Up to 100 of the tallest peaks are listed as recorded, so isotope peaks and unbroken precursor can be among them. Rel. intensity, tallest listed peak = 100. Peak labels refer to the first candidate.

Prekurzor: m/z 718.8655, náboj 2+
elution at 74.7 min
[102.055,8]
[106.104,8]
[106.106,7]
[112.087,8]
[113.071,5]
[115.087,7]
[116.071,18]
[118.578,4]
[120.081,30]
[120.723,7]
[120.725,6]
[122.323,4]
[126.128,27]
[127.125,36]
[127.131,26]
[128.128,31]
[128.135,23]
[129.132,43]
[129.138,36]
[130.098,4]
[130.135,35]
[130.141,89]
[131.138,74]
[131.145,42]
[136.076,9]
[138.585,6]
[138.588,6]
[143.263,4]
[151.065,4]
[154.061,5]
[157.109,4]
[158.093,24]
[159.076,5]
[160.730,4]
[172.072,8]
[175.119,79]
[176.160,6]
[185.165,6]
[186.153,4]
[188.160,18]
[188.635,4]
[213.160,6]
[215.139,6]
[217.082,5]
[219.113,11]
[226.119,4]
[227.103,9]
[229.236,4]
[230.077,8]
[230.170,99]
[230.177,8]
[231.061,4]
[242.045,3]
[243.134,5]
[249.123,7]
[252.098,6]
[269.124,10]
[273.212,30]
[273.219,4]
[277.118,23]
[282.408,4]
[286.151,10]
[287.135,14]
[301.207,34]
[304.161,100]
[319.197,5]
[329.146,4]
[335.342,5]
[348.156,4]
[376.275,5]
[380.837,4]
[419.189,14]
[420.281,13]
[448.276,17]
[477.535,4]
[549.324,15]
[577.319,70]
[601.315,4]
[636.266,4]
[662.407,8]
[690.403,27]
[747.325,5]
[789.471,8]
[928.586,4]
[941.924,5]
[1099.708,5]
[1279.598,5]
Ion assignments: 175.119: y1; 304.161: y2; 419.189: y3; 747.325: y6; 301.207: b1; 448.276: b2; 577.319: b3; 690.403: b4; 789.471: b5; 157.109: y1-H2O; 158.093: y1-NH3; 286.151: y2-H2O; 287.135: y2-NH3; 273.212: a1; 420.281: a2; 549.324: a3; 662.407: a4; 185.165: internal-LV-CO; 213.160: internal-LV; 215.139: internal-EL-CO; 230.077: internal-ND; 231.061: internal-DD; 243.134: internal-EL; 249.123: internal-FE-CO; 277.118: internal-FE; 329.146: internal-VND; 102.055: immonium E; 112.087: immonium R-NH3; 120.081: immonium F; 230.170: tag ion; 126.128: tag reporter; 127.125: tag reporter; 127.131: tag reporter; 128.128: tag reporter; 128.135: tag reporter; 129.132: tag reporter; 129.138: tag reporter; 130.135: tag reporter; 130.141: tag reporter; 131.138: tag reporter; 131.145: tag reporter
Candidate peptides:
#1 [TMT6plex]-AFELVNDDER	0.99
Modified residues: a TMT 6/10/11-plex tag on the N-terminus | Elemental formula: C59[13C]4H98N15[15N]O22 | Calculated monoisotopic mass: 1435.7146 Da | Share of listed intensity explained: 81% | Bonds covered: 8 of 9 | From protein: Lysine-specific demethylase 5 (Kdm5, Q9VMJ7) | Location: 819-828 | Protein's organism: Drosophila melanogaster | Neutral mass: 1435.716 Da

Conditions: Source organism: Drosophila melanogaster. iPOND (isolation of proteins on nascent DNA) coupled to TMT quantitative proteomics was used to identify replication fork-associated proteins in post-MZT Drosophila embryos and cultured S2 cells. EdU pulse-labelled samples were compared with thymidine chase controls across biological replicates multiplexed in one TMT experiment per system. The sample: material: whole embryos; time: 3-5 h after egg laying (post-MZT); extract: iPOND streptavidin pull-down of EdU-labelled nascent chromatin; multiplexed conditions: EdU pulse and thymidine chase replicates. Digestion of the proteins employed trypsin. Precursor fragmentation: HCD.